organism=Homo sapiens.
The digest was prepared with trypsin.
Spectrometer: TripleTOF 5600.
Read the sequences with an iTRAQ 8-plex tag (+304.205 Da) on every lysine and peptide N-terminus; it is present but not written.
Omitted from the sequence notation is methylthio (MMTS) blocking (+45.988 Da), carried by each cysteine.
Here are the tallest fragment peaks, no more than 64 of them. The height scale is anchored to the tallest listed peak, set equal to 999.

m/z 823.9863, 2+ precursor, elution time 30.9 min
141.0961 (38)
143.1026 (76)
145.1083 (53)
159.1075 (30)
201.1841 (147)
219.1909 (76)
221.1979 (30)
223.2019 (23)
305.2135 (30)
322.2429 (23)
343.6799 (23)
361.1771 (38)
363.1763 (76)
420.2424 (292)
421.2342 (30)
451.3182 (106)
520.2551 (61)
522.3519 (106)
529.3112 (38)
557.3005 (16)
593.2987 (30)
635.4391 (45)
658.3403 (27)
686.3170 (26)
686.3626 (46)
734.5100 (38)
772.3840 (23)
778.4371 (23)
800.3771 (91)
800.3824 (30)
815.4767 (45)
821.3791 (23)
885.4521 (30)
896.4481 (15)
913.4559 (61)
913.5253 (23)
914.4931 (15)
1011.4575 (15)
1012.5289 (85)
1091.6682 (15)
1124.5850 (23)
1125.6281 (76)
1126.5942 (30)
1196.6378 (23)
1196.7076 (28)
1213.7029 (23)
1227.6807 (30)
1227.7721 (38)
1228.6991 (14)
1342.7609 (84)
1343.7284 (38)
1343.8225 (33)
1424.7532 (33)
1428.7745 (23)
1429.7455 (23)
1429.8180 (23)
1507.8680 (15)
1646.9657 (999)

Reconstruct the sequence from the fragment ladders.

For the precursor at m/z 823.9863 in charge state 2+, the neutral mass is 1645.958 Da.

From a start of water plus a proton (19.018), the y ions read from the C-terminal end:
y1 451.3182: +432.3004 = K(+304.21)
y2 522.3519: +71.0337 = A
y3 635.4391: +113.0872 = L/I
y4 734.5100: +99.0709 = V
What remains between the final y ion and the whole peptide (MH+)? 912.46 = a gap (residues unknown)

From a start of one proton (1.007), the b ions read from the N-terminal end:
b1 420.2424: +419.2351 = D with the terminal +304.21
b2 557.3005: +137.0581 = H
b4 800.3824: +243.0819 = possibly D + Q, or E + N, or G + W
b5 913.4559: +113.0735 = L/I
b6 1012.5289: +99.0730 = V
b7 1125.6281: +113.0992 = L/I
The last b ion falls 503.33 short of MH+ minus water, which corresponds to possibly A + K(+304.21)

What the steps support is DH{243.0819}LVLAK; they leave the rest open. I and L are not distinguished.

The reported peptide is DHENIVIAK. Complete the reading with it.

EN accounts for the 243.0819 gap (calc. 243.086).
Its calculated mass is 1645.961 Da, and the precursor gives 1645.958.

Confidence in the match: 0.99
Interpreted peaks:
305.2135 tag ion
420.2424 b1
451.3182 y1
522.3519 y2
529.3112 a2
557.3005 b2
635.4391 y3
658.3403 a3
734.5100 y4
772.3840 a4
800.3824 b4
815.4767 precursor-NH3^2+
896.4481 b5-NH3
913.4559 b5
1012.5289 b6
1125.6281 b7
1196.6378 b8
1646.9657 precursor